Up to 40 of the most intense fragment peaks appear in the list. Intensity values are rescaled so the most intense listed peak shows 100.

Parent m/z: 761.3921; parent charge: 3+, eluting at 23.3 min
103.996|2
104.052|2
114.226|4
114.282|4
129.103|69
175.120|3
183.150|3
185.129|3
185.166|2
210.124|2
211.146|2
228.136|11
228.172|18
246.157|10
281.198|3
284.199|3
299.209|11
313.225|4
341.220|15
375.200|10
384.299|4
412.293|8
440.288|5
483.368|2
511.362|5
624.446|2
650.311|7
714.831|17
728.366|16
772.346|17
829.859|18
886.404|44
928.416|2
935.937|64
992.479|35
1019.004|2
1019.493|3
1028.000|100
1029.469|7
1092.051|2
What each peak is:
| m/z | ion |
|---|---|
| 175.120 | y(1)+ +R |
| 246.157 | y(2)+ +A |
| 375.200 | y(3)+ +E |
| 928.416 | y(8)+ |
| 650.311 | y(12)++ |
| 714.831 | y(13)++ +E |
| 772.346 | y(14)++ +D |
| 829.859 | y(15)++ +D |
| 886.404 | y(16)++ +I |
| 935.937 | y(17)++ +V |
| 992.479 | y(18)++ +I |
| 1028.000 | y(19)++ +A |
| 1092.051 | y(20)++ +K |
| 728.366 | y(20)+++ |
| 228.172 | b(2)+ +VK |
| 299.209 | b(3)+ +A |
| 412.293 | b(4)+ +I |
| 511.362 | b(5)+ +V |
| 624.446 | b(6)+ +I |
| 1019.004 | b(19)++ |
| 1019.493 | y(19)-NH3++ |
| 211.146 | b(2)-NH3+ |
| 281.198 | b(3)-H2O+ |
| 384.299 | a(4)+ |
| 483.368 | a(5)+ |
| 185.129 | AI internal |
| 284.199 | AIV internal |
| 313.225 | KAI internal |
Sequence: VKAIVIDDEGGTRFGYADEAR
Match confidence: very strong
PTMs: none
Precursor error: +9.0 ppm
Share of listed intensity explained: 77%
Bond coverage: 13 of 20
Protein: Aldehyde:ferredoxin oxidoreductase, tungsten-containing (aor, Q72CV4)
Residues the ladder does not order: G10-R13, F14-D18

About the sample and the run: Organisms in this study: Nitratidesulfovibrio vulgaris str. Hildenborough and Methanococcus maripaludis S2. Sample details: material: whole cells; medium: CCMA medium, anaerobic, 37 °C; time: stationary phase. Digested with trypsin. Which instrument and fragmentation? Orbitrap Exploris 480 and HCD.